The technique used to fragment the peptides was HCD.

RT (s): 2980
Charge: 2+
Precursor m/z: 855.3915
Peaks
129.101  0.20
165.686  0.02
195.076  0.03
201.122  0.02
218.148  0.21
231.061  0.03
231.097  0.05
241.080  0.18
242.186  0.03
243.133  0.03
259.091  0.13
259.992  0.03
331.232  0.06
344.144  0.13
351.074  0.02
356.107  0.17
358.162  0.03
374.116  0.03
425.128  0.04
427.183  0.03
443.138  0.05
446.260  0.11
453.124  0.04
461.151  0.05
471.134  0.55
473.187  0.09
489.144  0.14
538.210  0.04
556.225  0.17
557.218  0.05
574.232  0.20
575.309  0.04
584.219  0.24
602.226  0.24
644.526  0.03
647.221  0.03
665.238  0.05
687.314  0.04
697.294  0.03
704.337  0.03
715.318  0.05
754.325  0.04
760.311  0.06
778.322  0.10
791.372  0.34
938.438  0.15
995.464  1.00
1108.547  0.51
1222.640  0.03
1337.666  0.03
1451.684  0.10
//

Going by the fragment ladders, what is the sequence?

Precursor record: m/z 855.3915 | charge 2+ | neutral mass 1708.768 Da.

The y series is read from the C-terminus and starts from water plus a proton (19.018):
y2 218.148: +199.130 = a gap that fits A + K (order open)
y3 331.232: +113.084 = L/I
y4 446.260: +115.028 = D
y5 575.309: +129.049 = E
y6 704.337: +129.028 = E
y7 791.372: +87.035 = S
y8 938.438: +147.066 = F
y9 995.464: +57.026 = G
y10 1108.547: +113.083 = L/I
y? 1451.684: +343.137 = an unassigned stretch
Beyond the last y ion, up to the whole peptide (MH+): 258.09 = perhaps E + E

b series | from N-terminus | start H+ (1.007):
b2 259.091: +258.084 = perhaps E + E
b3 374.116: +115.025 = D
b4 489.144: +115.028 = D
b5 602.226: +113.082 = L/I
b6 715.318: +113.092 = L/I

That gives (258.084 Da)DDLLGFSEEDL(199.130 Da); these steps do not settle the rest. L stands for leucine or isoleucine, which have the same mass.

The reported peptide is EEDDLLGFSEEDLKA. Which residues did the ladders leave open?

258.084: EE, 258.085 by calculation
199.130: KA, 199.132 by calculation
Whole peptide: calculated 1708.768 Da, measured 1708.768.

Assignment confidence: 0.99
Assignments: [(201.122, "y2-NH3"), (218.148, "y2"), (231.061, "internal-DD"), (231.097, "a2"), (241.080, "b2-H2O"), (242.186, "internal-LK"), (259.091, "b2"), (331.232, "y3"), (344.144, "internal-DDL"), (356.107, "b3-H2O"), (358.162, "internal-EDL"), (374.116, "b3"), (446.260, "y4"), (461.151, "a4"), (471.134, "b4-H2O"), (473.187, "internal-EDDL"), (489.144, "b4"), (574.232, "a5"), (575.309, "y5"), (584.219, "b5-H2O"), (602.226, "b5"), (687.314, "y6-NH3"), (697.294, "b6-H2O"), (704.337, "y6"), (715.318, "b6"), (754.325, "b7-H2O"), (791.372, "y7"), (938.438, "y8"), (995.464, "y9"), (1108.547, "y10"), (1451.684, "y13")]